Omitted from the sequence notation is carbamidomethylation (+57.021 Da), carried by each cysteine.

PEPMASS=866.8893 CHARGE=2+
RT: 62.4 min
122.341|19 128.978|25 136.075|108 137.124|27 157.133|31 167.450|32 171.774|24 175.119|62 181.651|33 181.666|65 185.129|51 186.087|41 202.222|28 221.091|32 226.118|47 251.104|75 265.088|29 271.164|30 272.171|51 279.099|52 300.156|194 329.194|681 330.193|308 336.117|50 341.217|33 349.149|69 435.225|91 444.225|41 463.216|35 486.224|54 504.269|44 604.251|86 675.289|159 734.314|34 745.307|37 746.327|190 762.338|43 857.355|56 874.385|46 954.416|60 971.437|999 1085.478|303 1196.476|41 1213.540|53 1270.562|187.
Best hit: IADYGQNPQAACDGPR (99%)
PTMs: only the fixed ones | Chemical formula: C71H109N23O26S | Calculated monoisotopic mass: 1731.7635 Da | Precursor mass error: +0.3 ppm | Protein match: Glutathione hydrolase proenzyme (ggtA, I6X9S5) | Location: 430-445 | Organism: Mycobacterium tuberculosis | Order taken from the database: I1-A2
Ions assigned: Imm-Y (136.075), a2 (157.133), y1 (175.119), b2 (185.129), internal GQ (186.087), internal YG (221.091), internal PQ (226.118), internal DY-CO (251.104), y2 (272.171), internal DY (279.099), b3 (300.156), y3 (329.194), internal DYG (336.117), internal YGQ (349.149), a4 (435.225), y4 (444.225), b4 (463.216), y9^2 (486.224), y5 (604.251), y6 (675.289), y7 (746.327), b7 (762.338), y8-NH3 (857.355), y8 (874.385), y9-NH3 (954.416), y9 (971.437), y10 (1085.478), y11 (1213.540), y12 (1270.562)

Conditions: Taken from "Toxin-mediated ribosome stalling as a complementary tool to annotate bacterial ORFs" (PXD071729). The material is from Mycobacterium tuberculosis H37Rv. Proteolysis was carried out with trypsin. Recorded on Orbitrap Eclipse.